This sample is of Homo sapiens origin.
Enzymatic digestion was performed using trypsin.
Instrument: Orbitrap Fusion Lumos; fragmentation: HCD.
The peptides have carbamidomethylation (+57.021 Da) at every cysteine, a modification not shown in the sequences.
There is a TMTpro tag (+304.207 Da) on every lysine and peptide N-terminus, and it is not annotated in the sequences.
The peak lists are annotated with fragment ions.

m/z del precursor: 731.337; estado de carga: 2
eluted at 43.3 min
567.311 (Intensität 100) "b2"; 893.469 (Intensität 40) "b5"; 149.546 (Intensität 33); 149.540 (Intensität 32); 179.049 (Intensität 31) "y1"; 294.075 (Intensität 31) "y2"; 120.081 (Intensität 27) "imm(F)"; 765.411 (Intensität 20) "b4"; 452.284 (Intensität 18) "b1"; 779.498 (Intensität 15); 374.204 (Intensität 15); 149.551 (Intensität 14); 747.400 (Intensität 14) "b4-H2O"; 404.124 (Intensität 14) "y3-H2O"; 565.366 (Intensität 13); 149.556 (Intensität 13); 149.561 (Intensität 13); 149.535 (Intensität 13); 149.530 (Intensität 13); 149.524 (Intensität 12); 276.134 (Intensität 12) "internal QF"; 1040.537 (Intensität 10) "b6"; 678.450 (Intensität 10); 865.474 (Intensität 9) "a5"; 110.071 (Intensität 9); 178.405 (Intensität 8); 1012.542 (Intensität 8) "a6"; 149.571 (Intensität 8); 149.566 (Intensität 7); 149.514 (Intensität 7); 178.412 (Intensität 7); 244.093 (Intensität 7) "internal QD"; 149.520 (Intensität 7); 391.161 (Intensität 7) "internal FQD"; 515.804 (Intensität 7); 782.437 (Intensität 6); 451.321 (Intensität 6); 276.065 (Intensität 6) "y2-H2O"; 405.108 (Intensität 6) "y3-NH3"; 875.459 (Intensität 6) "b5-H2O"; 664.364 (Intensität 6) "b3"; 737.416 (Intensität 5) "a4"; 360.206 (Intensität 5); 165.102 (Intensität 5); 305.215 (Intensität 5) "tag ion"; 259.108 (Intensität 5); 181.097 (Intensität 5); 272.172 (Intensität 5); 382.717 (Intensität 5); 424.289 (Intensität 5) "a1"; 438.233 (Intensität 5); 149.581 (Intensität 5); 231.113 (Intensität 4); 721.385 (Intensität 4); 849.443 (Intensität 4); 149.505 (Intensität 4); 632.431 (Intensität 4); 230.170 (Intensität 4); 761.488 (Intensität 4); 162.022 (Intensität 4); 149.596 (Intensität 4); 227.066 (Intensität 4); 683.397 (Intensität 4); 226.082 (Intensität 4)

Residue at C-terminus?
Cysteine, i.e. C.

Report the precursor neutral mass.
A neutral mass of 1460.659 Da follows from (m/z − 1.00728) × 2.

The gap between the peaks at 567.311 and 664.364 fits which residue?
The gap equals 97.053 and corresponds to proline (P), which has a residue mass of 97.053.

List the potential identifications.
FDPTQFQDC
Certainty: high, 99%

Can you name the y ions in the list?
y1 and y2.

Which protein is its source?
eIF5-mimic protein 2 (BZW1, Q7L1Q6), residues 27 to 35.

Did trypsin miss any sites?
There are none.